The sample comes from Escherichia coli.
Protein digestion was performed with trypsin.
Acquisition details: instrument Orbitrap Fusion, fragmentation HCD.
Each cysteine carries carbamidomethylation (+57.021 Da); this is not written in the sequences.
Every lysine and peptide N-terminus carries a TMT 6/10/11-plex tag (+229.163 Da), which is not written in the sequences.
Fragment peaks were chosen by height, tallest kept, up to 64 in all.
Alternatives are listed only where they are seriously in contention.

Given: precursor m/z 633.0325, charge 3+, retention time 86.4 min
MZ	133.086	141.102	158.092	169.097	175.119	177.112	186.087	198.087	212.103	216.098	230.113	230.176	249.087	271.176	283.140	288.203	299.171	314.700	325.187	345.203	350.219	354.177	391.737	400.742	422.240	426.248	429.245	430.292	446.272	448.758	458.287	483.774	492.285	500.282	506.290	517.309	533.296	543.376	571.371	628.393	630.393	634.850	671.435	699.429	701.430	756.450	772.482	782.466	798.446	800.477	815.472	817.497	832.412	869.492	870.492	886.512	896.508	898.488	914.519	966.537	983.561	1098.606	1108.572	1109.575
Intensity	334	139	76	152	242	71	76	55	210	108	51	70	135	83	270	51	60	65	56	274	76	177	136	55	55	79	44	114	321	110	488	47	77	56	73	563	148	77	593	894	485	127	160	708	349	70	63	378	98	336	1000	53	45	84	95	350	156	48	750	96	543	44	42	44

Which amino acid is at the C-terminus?
R (arginine).

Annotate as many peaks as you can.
{"y1": 175.119, "y2": 288.203, "y4": 446.272, "y5": 517.309, "y6": 630.393, "y7": 701.430, "y8": 815.472, "y9": 886.512, "y10": 983.561, "y10^2": 492.285, "b2": 458.287, "b3": 571.371, "b4": 628.393, "b5": 699.429, "b6": 800.477, "b7": 914.519, "y1-NH3": 158.092, "y2-NH3": 271.176, "y4-NH3": 429.245, "y5-NH3": 500.282, "y8-NH3": 798.446, "y9-NH3": 869.492, "y10-NH3": 966.537, "y10-NH3^2": 483.774, "b6-H2O": 782.466, "b7-H2O": 896.508, "a2": 430.292, "a3": 543.376, "internal-PA-CO": 141.102, "internal-PA": 169.097, "internal-AN": 186.087, "internal-TN-H2O": 198.087, "internal-NP": 212.103, "internal-TN": 216.098, "internal-GAT": 230.113, "internal-NPA": 283.140, "internal-NAL": 299.171, "internal-PANA": 354.177}

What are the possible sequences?
DLLGATNPANALAGTLR [secure]

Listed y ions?
y1, y2, y4, y5, y6, y7, y8, y9 and y10.

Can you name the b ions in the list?
b2, b3, b4, b5, b6 and b7.